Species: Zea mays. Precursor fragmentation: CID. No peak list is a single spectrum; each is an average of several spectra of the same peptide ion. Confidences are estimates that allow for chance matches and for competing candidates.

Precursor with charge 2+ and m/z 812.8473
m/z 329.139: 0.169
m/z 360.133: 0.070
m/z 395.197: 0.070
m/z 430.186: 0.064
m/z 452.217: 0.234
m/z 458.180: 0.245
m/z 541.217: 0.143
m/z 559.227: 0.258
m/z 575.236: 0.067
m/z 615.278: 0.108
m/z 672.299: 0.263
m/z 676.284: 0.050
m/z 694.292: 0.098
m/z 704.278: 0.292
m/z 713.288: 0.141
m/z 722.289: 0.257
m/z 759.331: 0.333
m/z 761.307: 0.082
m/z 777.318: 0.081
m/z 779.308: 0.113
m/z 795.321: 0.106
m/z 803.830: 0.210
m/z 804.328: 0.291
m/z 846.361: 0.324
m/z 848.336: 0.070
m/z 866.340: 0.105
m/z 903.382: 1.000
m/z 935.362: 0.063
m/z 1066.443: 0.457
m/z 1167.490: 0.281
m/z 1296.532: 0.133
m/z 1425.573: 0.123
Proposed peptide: AQEETYGSSGYGYGR
Conf.: 99%
Could also be: none found
Modifications: none | Chemical formula: C69H97N19O27
Assignments:
m/z 329.139: 0.169 <b3>
m/z 360.133: 0.070 <int. EET>
m/z 395.197: 0.070 <y3>
m/z 430.186: 0.064 <a4>
m/z 452.217: 0.234 <y4>
m/z 458.180: 0.245 <b4>
m/z 541.217: 0.143 <b5-H2O>
m/z 559.227: 0.258 <b5>
m/z 575.236: 0.067 <n/a>
m/z 615.278: 0.108 <y5>
m/z 672.299: 0.263 <y6>
m/z 676.284: 0.050 <n/a>
m/z 694.292: 0.098 <a6>
m/z 704.278: 0.292 <b6-H2O>
m/z 713.288: 0.141 <y13++>
m/z 722.289: 0.257 <b6>
m/z 759.331: 0.333 <y7>
m/z 761.307: 0.082 <n/a>
m/z 777.318: 0.081 <y14++>
m/z 779.308: 0.113 <b7>
m/z 795.321: 0.106 <n/a>
m/z 803.830: 0.210 <p-H2O++>
m/z 804.328: 0.291 <p-NH3++>
m/z 846.361: 0.324 <y8>
m/z 848.336: 0.070 <b8-H2O>
m/z 866.340: 0.105 <b8>
m/z 903.382: 1.000 <y9>
m/z 935.362: 0.063 <b9-H2O>
m/z 1066.443: 0.457 <y10>
m/z 1167.490: 0.281 <y11>
m/z 1296.532: 0.133 <y12>
m/z 1425.573: 0.123 <y13>